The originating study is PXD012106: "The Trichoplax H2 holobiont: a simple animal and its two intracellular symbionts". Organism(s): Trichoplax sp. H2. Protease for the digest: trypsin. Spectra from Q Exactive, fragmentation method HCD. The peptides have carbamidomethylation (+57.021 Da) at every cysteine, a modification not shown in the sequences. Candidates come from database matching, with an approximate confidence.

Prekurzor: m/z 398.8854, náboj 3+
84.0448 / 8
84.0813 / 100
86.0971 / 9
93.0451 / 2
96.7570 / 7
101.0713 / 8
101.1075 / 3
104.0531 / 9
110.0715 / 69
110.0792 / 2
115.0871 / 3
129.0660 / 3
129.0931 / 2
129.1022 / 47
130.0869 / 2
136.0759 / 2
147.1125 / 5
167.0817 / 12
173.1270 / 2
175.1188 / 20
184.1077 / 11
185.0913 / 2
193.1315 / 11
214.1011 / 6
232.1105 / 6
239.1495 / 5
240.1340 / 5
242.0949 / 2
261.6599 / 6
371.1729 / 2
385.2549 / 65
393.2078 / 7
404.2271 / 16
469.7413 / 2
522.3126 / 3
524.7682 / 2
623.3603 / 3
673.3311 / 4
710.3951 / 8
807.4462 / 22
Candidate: KQMPSTHPIR (confidence 99%)
Molecular formula: C51H87N17O14S
Monoisotopic mass: 1193.6339 Da
Precursor mass error: +0.4 ppm
Explained intensity: 80%
Neutral mass: 1193.634 Da
Annotated peaks:
84.0448 / 8 immonium Q-NH3
84.0813 / 100 immonium K-NH3
86.0971 / 9 immonium L/I
93.0451 / 2 ?
96.7570 / 7 ?
101.0713 / 8 immonium Q
101.1075 / 3 a1
104.0531 / 9 immonium M
110.0715 / 69 immonium H
110.0792 / 2 ?
115.0871 / 3 ?
129.0660 / 3 ?
129.0931 / 2 ?
129.1022 / 47 ?
130.0869 / 2 ?
136.0759 / 2 ?
147.1125 / 5 ?
167.0817 / 12 int PS-H2O
173.1270 / 2 ?
175.1188 / 20 y1
184.1077 / 11 ?
185.0913 / 2 int PS
193.1315 / 11 y3++
214.1011 / 6 ?
232.1105 / 6 ?
239.1495 / 5 b2-H2O
240.1340 / 5 b2-NH3
242.0949 / 2 ?
261.6599 / 6 y4++
371.1729 / 2 b3-NH3
385.2549 / 65 y3
393.2078 / 7 prec-NH3+++
404.2271 / 16 y7++
469.7413 / 2 y8++
522.3126 / 3 y4
524.7682 / 2 y9-H2O++
623.3603 / 3 y5
673.3311 / 4 b6
710.3951 / 8 y6
807.4462 / 22 y7